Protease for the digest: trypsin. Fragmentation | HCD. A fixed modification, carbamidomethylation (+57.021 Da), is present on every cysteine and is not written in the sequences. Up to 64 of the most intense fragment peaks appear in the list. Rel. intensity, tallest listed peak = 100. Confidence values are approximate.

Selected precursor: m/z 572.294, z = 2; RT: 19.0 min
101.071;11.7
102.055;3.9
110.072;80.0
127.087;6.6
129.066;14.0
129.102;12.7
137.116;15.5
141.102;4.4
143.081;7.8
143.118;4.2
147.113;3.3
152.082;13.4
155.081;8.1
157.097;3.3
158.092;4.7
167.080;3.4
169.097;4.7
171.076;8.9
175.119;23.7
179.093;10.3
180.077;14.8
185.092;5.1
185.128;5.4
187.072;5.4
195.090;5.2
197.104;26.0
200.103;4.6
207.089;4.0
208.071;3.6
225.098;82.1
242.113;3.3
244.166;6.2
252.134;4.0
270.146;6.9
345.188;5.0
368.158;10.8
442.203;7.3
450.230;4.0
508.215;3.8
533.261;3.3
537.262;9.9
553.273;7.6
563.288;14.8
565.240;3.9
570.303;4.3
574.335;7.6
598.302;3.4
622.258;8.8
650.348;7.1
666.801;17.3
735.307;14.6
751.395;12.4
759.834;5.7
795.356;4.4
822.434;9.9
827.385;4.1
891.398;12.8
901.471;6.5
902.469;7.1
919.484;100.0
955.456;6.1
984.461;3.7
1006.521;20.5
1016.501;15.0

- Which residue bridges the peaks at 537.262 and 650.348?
  Observed 113.086, residue mass 113.084, matched to leucine or isoleucine (L/I).

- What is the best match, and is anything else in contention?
  HSPATISSSTR (prob. 99%)

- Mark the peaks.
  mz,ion
175.119,y_1
450.230,y_4
537.262,y_5
650.348,y_6
751.395,y_7
822.434,y_8
919.484,y_9
1006.521,y_10
225.098,b_2
158.092,y_1-NH3
345.188,y_3-H2O
901.471,y_9-H2O
207.089,b_2-H2O
197.104,a_2
563.288,precursor-H2O²⁺
141.102,PA-CO internal
157.097,SP-CO internal
167.080,SP-H2O internal
169.097,PA internal
185.092,SP internal
252.134,PAT-H2O internal
270.146,PAT internal
110.072,imm H
902.469,y_9-H2O iso1

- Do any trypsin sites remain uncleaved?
  No, none.

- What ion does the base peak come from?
  Assignment for m/z 919.484: y_9, i.e. the last 9 residues (PATISSSTR), charge 1+.

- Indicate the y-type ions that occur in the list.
  y1, y4, y5, y6, y7, y8, y9 and y10.

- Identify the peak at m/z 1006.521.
  Ion y_10 is the peak at m/z 1006.521: the last 10 residues (SPATISSSTR), charge 1+.